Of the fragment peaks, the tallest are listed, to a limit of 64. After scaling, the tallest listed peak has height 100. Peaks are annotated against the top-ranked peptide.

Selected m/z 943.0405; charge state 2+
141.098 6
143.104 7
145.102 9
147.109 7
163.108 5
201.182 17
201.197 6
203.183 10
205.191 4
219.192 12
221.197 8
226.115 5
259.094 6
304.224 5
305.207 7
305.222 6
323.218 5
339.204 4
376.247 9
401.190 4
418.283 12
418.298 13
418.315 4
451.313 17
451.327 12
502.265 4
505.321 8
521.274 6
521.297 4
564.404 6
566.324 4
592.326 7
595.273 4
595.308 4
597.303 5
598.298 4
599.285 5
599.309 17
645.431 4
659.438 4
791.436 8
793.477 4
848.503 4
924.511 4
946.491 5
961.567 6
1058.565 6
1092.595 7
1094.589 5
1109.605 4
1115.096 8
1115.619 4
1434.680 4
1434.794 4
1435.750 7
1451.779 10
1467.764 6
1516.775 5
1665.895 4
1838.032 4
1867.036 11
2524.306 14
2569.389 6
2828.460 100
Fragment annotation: b1 418.298, y1 451.313, b2 505.321, y4 793.477, y5 924.511, b7 961.567, b8 1092.595, y11 1467.764
Likeliest peptide: [iTRAQ8plex]-LSTGQGLMQVDK[iTRAQ8plex]
Confidence: 0.90
Modifications: an iTRAQ 8-plex tag on the N-terminus and an iTRAQ 8-plex tag on K12 | Theoretical neutral mass: 1884.0600 Da | Precursor error: +3.4 ppm | Intensity explained: 12%

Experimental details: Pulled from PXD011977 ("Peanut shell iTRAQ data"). Species sampled: Arachis hypogaea. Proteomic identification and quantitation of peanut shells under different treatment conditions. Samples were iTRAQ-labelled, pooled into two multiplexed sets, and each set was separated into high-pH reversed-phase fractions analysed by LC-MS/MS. The sample was digested using trypsin. Tandem mass spectra were obtained on TripleTOF 5600.